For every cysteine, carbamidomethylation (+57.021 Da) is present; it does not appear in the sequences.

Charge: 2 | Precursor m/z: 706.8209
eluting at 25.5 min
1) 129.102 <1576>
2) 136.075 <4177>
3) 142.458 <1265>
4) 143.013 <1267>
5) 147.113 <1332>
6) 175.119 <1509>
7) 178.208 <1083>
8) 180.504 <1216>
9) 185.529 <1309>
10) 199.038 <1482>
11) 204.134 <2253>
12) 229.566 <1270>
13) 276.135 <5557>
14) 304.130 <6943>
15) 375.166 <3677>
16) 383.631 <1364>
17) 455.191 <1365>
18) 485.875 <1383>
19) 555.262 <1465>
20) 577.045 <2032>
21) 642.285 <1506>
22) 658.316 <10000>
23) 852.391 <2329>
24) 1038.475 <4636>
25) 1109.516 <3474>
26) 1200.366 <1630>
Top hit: [+26.0157]-NYAWGHPQGGDGK (confidence 85%) / anything else (confidence 15%)
Modifications: an acetaldehyde adduct on the N-terminus; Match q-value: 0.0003; Source protein: Carbohydrate binding module family 6 protein (Fjoh_3324, A5FEN6); Protein positions: 252-264; Species: Flavobacterium johnsoniae
Annotated peaks: 147.113: y1, 204.134: y2, 658.316: y7, 1038.475: y10, 1109.516: y11, 555.262: y11 2+, 304.130: b2, 375.166: b3, 129.102: y1-H2O, 276.135: a2, 455.191: PQGGD internal, 136.075: immonium Y

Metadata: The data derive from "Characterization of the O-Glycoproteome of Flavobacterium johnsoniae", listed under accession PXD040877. The sample under study is from Flavobacterium johnsoniae UW101. Sample details: strain: UW101; extract: SDS-PAGE gel bands, trypsin digest. The proteins were cleaved with trypsin. Spectra from Orbitrap Fusion Lumos.